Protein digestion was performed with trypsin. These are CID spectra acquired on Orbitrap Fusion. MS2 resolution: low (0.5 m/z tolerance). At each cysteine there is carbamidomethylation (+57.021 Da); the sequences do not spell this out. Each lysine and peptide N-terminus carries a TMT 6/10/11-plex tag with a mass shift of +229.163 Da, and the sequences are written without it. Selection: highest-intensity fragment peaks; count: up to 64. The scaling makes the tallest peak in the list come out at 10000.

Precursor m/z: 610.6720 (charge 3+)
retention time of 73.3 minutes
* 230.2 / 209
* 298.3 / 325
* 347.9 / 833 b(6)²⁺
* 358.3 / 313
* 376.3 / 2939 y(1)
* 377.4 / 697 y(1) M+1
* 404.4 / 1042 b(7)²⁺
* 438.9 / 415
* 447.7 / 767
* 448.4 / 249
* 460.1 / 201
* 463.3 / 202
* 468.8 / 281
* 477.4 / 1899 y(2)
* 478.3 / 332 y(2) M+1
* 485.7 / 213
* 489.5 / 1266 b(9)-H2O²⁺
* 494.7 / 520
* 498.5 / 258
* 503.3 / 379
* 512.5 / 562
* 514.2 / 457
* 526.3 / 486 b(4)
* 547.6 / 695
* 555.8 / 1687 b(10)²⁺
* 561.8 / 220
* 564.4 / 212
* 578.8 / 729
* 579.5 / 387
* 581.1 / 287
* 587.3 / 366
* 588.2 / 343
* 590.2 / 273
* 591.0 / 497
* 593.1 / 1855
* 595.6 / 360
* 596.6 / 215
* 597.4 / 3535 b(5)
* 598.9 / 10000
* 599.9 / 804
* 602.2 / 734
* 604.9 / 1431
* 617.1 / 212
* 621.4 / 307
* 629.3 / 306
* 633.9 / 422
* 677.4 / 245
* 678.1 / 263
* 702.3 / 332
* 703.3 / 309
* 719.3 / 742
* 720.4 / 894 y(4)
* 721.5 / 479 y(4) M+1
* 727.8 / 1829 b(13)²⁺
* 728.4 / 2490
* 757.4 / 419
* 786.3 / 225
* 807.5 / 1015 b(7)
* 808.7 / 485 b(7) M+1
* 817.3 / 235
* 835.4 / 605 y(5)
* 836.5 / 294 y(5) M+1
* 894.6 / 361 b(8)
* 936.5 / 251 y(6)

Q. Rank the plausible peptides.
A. GAPAAPLSTDDQTK
Confidence: 0.99
Alternative assignments: nothing close

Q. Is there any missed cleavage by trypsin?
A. No, none.